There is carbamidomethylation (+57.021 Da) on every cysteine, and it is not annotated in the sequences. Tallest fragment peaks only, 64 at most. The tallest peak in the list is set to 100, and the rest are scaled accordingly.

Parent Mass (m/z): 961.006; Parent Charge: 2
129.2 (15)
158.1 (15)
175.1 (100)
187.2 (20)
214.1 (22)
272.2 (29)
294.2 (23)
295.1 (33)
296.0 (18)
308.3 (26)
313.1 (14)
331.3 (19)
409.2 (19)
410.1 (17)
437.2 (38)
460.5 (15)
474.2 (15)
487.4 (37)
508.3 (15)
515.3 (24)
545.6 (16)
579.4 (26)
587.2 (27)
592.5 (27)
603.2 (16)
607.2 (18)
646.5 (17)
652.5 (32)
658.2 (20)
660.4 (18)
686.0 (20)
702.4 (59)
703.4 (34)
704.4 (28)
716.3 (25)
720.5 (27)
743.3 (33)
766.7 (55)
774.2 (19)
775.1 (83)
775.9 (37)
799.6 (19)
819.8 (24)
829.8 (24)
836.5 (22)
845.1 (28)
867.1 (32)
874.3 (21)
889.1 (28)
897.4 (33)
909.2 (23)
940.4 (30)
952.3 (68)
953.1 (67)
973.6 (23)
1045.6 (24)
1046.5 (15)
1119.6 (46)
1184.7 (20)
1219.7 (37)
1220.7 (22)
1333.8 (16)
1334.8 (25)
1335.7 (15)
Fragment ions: 175.1 [y1], 702.4 [y6], 973.6 [y8], 487.4 [y8++], 743.3 [y13++], 308.3 [b3], 437.2 [b4], 720.5 [b7], 1219.7 [b11], 158.1 [y1-NH3], 294.2 [y2-H2O], 1184.7 [y10-NH3], 592.5 [y10-H2O++], 409.2 [a4], 952.3 [precursor-H2O++], 703.4 [y6 isotope], 1220.7 [b11 isotope]
Proposed sequence: IGHEIAVIDRDATAFHR
Estimated confidence: 90%
Alternative assignments: nothing close
Formula: C84H133N27O25
Protein match: Trk system potassium uptake protein TrkA (MSMEG_2771, A0QW14)
Protein's organism: Mycolicibacterium smegmatis

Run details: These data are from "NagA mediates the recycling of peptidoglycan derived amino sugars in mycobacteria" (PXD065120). Sample: Mycolicibacterium smegmatis. The enzyme used for digestion was trypsin. Acquisition instrument: Orbitrap Fusion. Low-resolution MS/MS; allow 0.5 m/z on fragment masses.